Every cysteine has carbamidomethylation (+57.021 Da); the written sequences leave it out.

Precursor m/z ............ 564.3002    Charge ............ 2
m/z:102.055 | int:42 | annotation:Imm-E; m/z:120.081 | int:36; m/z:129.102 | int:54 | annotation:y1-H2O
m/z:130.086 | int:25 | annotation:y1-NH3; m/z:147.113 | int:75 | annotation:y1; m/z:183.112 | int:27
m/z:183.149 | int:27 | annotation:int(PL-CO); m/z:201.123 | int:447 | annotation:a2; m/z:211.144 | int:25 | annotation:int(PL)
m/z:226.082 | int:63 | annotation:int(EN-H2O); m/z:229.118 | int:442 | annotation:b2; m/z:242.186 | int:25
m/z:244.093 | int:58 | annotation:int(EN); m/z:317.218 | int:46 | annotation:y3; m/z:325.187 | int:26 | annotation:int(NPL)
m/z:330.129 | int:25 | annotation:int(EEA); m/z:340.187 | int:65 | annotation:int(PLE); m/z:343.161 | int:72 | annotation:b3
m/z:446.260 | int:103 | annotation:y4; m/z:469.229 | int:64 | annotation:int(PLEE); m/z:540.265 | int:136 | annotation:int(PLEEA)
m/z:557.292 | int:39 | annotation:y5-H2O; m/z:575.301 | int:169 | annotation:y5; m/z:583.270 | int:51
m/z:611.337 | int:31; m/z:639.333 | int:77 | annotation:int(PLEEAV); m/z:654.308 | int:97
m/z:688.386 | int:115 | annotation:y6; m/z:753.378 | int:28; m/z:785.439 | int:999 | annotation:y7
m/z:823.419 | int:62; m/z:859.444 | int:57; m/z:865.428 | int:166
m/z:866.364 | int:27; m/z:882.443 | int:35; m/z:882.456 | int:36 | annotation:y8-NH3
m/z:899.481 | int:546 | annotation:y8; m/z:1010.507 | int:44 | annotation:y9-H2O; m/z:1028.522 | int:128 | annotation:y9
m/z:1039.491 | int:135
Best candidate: VENPLEEAVK (very strong)
Monoisotopic mass: 1126.5870 Da
Precursor error: -1.0 ppm
Share of listed intensity explained: 84%
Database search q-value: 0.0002
Residues the ladder does not order: A8-V9

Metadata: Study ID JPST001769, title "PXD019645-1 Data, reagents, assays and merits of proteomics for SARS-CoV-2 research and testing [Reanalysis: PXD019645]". The digestion used trypsin. These spectra were measured on Orbitrap Fusion Lumos.